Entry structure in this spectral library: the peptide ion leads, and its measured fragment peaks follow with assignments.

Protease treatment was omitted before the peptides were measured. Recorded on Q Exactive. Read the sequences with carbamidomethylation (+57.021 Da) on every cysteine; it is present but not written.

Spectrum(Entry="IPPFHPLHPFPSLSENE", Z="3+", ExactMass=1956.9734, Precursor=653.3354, mz_array=[148.061, 156.077, 183.149, 185.056, 189.087, 199.072, 211.144, 217.082, 217.133, 226.082, 244.093, 245.077, 262.104, 280.166, 310.103, 338.099, 367.197, 382.187, 479.241, 521.785, 535.783, 564.329, 592.325, 618.819, 627.824, 675.363, 684.366, 689.375, 718.878, 728.385, 775.420, 783.899, 826.436, 849.432, 939.521, 973.509, 1070.559, 1183.644, 1339.698, 1486.740], intensity_array=[66, 24, 89, 30, 23, 29, 67, 32, 35, 37, 23, 82, 80, 37, 42, 53, 32, 45, 43, 51, 61, 31, 78, 38, 47, 41, 49, 26, 74, 26, 33, 23, 100, 23, 43, 40, 60, 50, 25, 24], annotation=["y1", "", "a2", "", "internal SE-CO", "internal SE-H2O", "b2", "internal SE", "", "", "y2-H2O", "y2-NH3", "y2", "", "", "", "", "internal PFH", "internal PPFH", "", "", "a5", "b5", "", "", "b12-H2O++", "b12++", "b6", "", "", "b14-H2O++", "", "", "", "b8", "", "", "b10", "", ""])
Estimated confidence: confident, 99%

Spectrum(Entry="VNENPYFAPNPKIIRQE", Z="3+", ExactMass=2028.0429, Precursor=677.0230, mz_array=[169.097, 186.124, 197.092, 212.103, 214.119, 216.098, 226.082, 226.155, 229.155, 233.129, 244.093, 261.124, 326.135, 326.208, 343.162, 358.137, 408.192, 432.220, 440.177, 442.272, 451.235, 479.230, 524.957, 545.305, 547.821, 551.620, 583.338, 656.873, 738.404, 778.421, 786.931, 843.953, 883.536, 908.472, 997.581, 1077.606, 1094.632, 1165.672, 1312.738, 1475.807], intensity_array=[14, 9, 12, 19, 31, 8, 15, 7, 11, 32, 21, 30, 7, 19, 16, 12, 23, 7, 6, 13, 7, 12, 8, 12, 28, 8, 24, 25, 22, 8, 77, 12, 34, 6, 7, 6, 100, 30, 25, 7], annotation=["internal AP", "a2", "b2-NH3", "internal NP", "b2", "internal NE-CO", "internal NE-H2O", "internal PK", "", "internal PY-CO", "internal NE", "internal PY", "b3-NH3", "", "b3", "internal NEN", "internal PYF", "y3", "b4-NH3", "y7++", "", "internal PYFA", "", "y4", "y9++", "", "y10++", "y11++", "y12++", "y13-NH3++", "y13++", "y14++", "y7", "y15++", "y8", "y9-NH3", "y9", "y10", "y11", "y12"])
Estimated confidence: confident, 99%

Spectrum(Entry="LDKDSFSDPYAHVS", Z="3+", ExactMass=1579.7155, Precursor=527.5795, mz_array=[181.109, 183.113, 201.124, 203.066, 205.118, 209.103, 209.140, 226.118, 229.118, 233.129, 237.135, 244.129, 261.123, 284.647, 308.173, 337.169, 339.677, 342.177, 359.156, 372.167, 400.162, 413.214, 441.225, 446.188, 469.220, 540.294, 559.273, 565.262, 568.288, 576.278, 593.261, 610.294, 662.277, 673.331, 680.289, 706.341, 759.303, 777.306, 795.316, 908.400], intensity_array=[16, 14, 19, 13, 10, 32, 20, 14, 13, 25, 35, 13, 18, 11, 23, 67, 35, 47, 17, 31, 27, 30, 38, 11, 100, 20, 19, 26, 51, 29, 13, 19, 17, 84, 27, 16, 13, 14, 38, 18], annotation=["", "", "a2", "", "y2", "", "", "", "b2", "", "", "", "", "", "internal AHV", "y6++", "", "y3", "internal DKD", "internal YAH", "", "y4", "", "b8-NH3++", "internal PYAH", "", "b5", "", "internal PYAHV", "y5", "", "", "", "y6", "", "b6", "", "", "", "b8"])
Estimated confidence: confident, 99%

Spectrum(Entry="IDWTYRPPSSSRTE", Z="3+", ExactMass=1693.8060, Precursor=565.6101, mz_array=[155.082, 159.092, 175.120, 183.113, 185.092, 201.124, 217.082, 229.119, 237.124, 263.140, 274.119, 303.145, 421.221, 430.710, 476.284, 478.229, 483.898, 508.762, 577.308, 579.276, 590.291, 607.297, 618.800, 631.811, 640.816, 641.365, 655.373, 661.320, 663.343, 669.334, 722.328, 724.851, 733.855, 763.360, 780.384, 782.363, 791.369, 824.372, 860.411, 999.484], intensity_array=[3, 42, 6, 12, 3, 20, 3, 9, 3, 9, 6, 6, 4, 14, 7, 3, 9, 9, 7, 3, 39, 5, 4, 8, 62, 5, 3, 7, 10, 7, 3, 7, 100, 8, 4, 7, 65, 12, 39, 3], annotation=["", "W immonium", "", "", "internal PS", "a2", "", "b2", "", "", "", "", "internal TYR", "y8++", "", "", "", "y9++", "", "y5", "y10++", "internal WTYR", "", "y11-H2O++", "y11++", "", "", "", "", "", "", "y12-H2O++", "y12++", "y7", "", "y13-H2O++", "y13++", "", "y8", "y9-NH3"])
Estimated confidence: confident, 99%